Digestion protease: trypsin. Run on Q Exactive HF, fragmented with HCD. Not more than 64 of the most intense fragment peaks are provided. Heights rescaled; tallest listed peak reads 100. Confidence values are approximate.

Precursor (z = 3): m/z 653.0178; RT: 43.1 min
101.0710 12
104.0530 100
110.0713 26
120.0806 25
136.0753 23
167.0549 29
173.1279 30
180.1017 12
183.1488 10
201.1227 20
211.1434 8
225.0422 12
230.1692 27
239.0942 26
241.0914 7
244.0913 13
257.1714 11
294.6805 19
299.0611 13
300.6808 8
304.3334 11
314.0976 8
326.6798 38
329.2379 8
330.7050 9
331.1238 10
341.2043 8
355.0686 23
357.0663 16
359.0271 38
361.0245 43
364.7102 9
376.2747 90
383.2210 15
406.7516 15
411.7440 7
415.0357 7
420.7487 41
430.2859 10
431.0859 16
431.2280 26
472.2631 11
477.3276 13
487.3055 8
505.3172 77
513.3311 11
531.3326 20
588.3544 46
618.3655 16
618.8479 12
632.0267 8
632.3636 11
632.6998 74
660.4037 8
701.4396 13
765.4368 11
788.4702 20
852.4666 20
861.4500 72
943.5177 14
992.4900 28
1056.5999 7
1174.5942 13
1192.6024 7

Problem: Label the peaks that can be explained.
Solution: 101.0710 imm(Q), 104.0530 imm(M), 230.1692 intact tag, 294.6805 y3-CH4SO^2, 326.6798 y3^2, 329.2379 b1, 331.1238 internal SQD, 376.2747 y1, 383.2210 y4^2, 430.2859 b2, 487.3055 y2-H2O, 505.3172 y2, 531.3326 b3, 588.3544 y3-CH4SO, 618.3655 b4, 701.4396 y4-CH4SO, 765.4368 y4, 788.4702 y5-CH4SO, 852.4666 y5, 861.4500 b6, 992.4900 b7, 1174.5942 b9-H2O, 1192.6024 b9

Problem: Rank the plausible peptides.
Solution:
1. (+229.16)-VTTSQDMLSIM(+15.99)EK(+229.16): 99%

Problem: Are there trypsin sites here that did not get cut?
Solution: No, none.

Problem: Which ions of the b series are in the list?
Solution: b1, b2, b3, b4, b6, b7 and b9.

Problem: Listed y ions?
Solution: y1, y2, y3, y4 and y5.

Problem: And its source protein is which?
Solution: Plasma protease C1 inhibitor (SERPING1, P05155), residues 403 to 415.